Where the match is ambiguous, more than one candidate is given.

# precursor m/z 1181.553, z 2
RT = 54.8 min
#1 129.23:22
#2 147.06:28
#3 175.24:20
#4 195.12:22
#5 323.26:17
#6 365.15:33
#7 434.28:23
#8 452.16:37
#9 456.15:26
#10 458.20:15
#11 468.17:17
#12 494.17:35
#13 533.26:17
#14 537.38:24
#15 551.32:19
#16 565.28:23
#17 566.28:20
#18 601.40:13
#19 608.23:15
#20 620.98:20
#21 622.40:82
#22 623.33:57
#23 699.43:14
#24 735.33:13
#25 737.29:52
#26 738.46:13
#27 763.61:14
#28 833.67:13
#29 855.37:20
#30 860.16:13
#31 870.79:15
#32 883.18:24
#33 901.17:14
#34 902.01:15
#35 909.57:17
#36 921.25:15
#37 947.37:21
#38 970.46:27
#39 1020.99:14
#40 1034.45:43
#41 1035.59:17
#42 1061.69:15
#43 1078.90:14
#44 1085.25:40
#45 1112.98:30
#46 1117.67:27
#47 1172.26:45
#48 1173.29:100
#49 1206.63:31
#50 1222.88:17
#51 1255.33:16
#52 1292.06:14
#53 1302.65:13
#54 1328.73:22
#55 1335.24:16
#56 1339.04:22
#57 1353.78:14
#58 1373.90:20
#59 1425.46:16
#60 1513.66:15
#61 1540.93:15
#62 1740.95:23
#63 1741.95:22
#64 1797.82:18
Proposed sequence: HGKELGGESNFGDALLDAGESMK (firm, 99%)
Explained intensity: 46%
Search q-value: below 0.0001
From protein: Endophilin-A2 (SH3GL1, Q99961)
Species: Homo sapiens
Observed mass: 2361.091 Da
Order not shown by the fragments: G6-N10, G12-D13, A14-L16, D17-A18, S21-M22
Ion assignments:
129.23: y1-H2O
147.06: y1
195.12: b2
323.26: b3
365.15: y3
434.28: b4-H2O
452.16: b4
494.17: y4
533.26: y5-H2O
537.38: a5
551.32: y5
565.28: b5
622.40: b6 or y6
737.29: y7
738.46: y7+i
870.79: y17^2 or b17^2
1034.45: y10
1035.59: y10+i
1112.98: y22^2
1172.26: parent-H2O^2
1206.63: y12
1328.73: b13
1353.78: y13
1740.95: y17 or b17
1797.82: y18

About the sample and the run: The specimen is from Homo sapiens. GFP-Trap pull-down from transfected HEK cell lysates, on-bead trypsin/LysC digestion, C18 StageTip desalting; nanoLC C18 50 cm, 100 min gradient, Orbitrap Fusion with HCD and ion-trap MS/MS; Sequest HT/Proteome Discoverer search results (.msf). Recorded for this sample: strain: HEK; material: cell lysate; extract: GFP-Trap immunoprecipitation, on-bead trypsin/LysC digest; time: 2 days after transfection. Protein cleavage by trypsin. The mass spectrometer used was Orbitrap Fusion, with HCD as the fragmentation method. Fragments were measured at unit resolution, so match them within 0.5 m/z.